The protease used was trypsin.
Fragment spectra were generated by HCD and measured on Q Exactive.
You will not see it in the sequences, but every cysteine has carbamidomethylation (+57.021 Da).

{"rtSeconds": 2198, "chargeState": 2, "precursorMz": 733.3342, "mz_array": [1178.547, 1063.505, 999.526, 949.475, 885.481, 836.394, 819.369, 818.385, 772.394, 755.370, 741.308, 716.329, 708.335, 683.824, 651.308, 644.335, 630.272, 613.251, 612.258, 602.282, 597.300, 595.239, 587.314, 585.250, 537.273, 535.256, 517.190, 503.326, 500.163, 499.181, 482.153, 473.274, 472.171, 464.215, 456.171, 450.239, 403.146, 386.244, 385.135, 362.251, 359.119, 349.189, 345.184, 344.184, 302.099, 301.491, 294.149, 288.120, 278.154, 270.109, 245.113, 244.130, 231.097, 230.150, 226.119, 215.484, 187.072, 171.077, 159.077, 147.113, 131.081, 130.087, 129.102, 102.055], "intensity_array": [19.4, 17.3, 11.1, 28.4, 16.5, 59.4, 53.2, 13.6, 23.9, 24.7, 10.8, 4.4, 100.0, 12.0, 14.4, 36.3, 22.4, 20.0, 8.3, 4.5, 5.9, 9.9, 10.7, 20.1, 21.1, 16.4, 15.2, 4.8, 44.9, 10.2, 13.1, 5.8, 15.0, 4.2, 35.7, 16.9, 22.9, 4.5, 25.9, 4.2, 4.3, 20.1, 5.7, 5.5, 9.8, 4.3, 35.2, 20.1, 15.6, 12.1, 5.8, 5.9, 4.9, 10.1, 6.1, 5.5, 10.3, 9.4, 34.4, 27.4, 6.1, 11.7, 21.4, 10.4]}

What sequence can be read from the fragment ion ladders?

The precursor at m/z 733.3342, charge 2+, has a neutral mass of 1464.654 Da.

Series: y; read from: C-terminus; start: water plus a proton (19.018):
y1 147.113: +128.095 = K
y2 294.149: +147.036 = M(+15.99)
y? 450.239: +156.090 = possibly R, or G + V (order not shown)
y? 537.273: +87.034 = S
y? 651.308: +114.035 = N
y? 708.335: +57.027 = G
y? 836.394: +128.059 = Q
y? 949.475: +113.081 = L/I
y? 1178.547: +229.072 = possibly D + N (order not shown)
From the final y ion to the whole peptide (MH+): 287.11 = possibly T + W (order not shown)

b fragments, read from the N-terminus, starting with one proton (1.007):
b2 159.077: +158.070 = possibly A + S, or G + T (order not shown)
b3 288.120: +129.043 = E
b4 403.146: +115.026 = D
b5 517.190: +114.044 = N
b6 630.272: +113.082 = L/I

Putting the steps together: {158.070}EDNLQGNS{156.090}M[+15.9949]K. This is not a full sequence. Mass does not tell L from I, so L stands for either.

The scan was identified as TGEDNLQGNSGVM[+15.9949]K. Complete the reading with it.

- TG: calculated 158.069, observed 158.070
- GV: calculated 156.090, observed 156.090
Calculated mass 1464.651 Da; observed 1464.654 Da.

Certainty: 99%
Peak identities: 708.335 is y7, 836.394 is y8, 819.369 is y8-NH3, 500.163 is b5-NH3, 644.335 is y7-CH4SO, 294.149 is y2, 159.077 is b2, 949.475 is y9, 147.113 is y1, 385.135 is b4-H2O, 772.394 is y8-CH4SO, 403.146 is b4, 630.272 is b6, 129.102 is y1-H2O, 537.273 is y5, 288.120 is b3, 613.251 is b6-NH3, 1178.547 is y11, 450.239 is y4, 885.481 is y9-CH4SO, 517.190 is b5, 651.308 is y6, 818.385 is y8-H2O, 270.109 is b3-H2O, 130.087 is y1-NH3, 999.526 is y10-CH4SO, 741.308 is b7-NH3, 587.314 is y6-CH4SO, 102.055 is imm E, 187.072 is int(GE), 499.181 is b5-H2O, 230.150 is y2-CH4SO, 302.099 is int(GED), 612.258 is b6-H2O, 131.081 is a2, 226.119 is int(SGV-H2O), 244.130 is int(SGV), 473.274 is y5-CH4SO, 602.282 is a6, 359.119 is int(EDN)